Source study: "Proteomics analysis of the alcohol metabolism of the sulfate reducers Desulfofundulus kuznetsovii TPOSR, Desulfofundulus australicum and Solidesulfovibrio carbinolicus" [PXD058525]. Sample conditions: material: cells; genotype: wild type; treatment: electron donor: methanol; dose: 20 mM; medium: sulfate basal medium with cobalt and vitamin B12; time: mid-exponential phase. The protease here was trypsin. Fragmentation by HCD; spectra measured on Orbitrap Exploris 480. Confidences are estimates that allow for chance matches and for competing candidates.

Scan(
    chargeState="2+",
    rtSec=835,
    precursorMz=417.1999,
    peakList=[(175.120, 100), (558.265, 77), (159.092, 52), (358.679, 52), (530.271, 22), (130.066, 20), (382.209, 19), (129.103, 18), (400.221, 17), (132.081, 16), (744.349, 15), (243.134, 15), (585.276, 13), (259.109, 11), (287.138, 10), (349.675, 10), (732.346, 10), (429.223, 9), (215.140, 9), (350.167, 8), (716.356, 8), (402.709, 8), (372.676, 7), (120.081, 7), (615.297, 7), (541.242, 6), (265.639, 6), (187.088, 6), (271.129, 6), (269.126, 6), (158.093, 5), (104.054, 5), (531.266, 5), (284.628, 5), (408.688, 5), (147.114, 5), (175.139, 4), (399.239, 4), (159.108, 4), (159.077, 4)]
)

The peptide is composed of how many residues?
Length: 7 residues.

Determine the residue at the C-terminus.
Alanine, symbol A.

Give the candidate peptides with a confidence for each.
TGRNEWA
ID confidence: very strong

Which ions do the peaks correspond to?
* 159.077 = b2
* 159.092 = immonium W
* 372.676 = b6^2
* 408.688 = p-NH3^2
* 429.223 = b4
* 530.271 = a5
* 541.242 = b5-NH3
* 558.265 = b5
* 732.346 = y6
* 744.349 = b6

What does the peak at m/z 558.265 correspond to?
m/z 558.265 is assigned as b5, that is, the first 5 residues (TGRNE), charge 1+.

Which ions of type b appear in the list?
b2, b4, b5 and b6.

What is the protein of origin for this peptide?
Aldehyde ferredoxin oxidoreductase (C3Y92_00790, A0A4V0YQC8, Solidesulfovibrio carbinolicus), residues 265 to 271.

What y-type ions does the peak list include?
y6.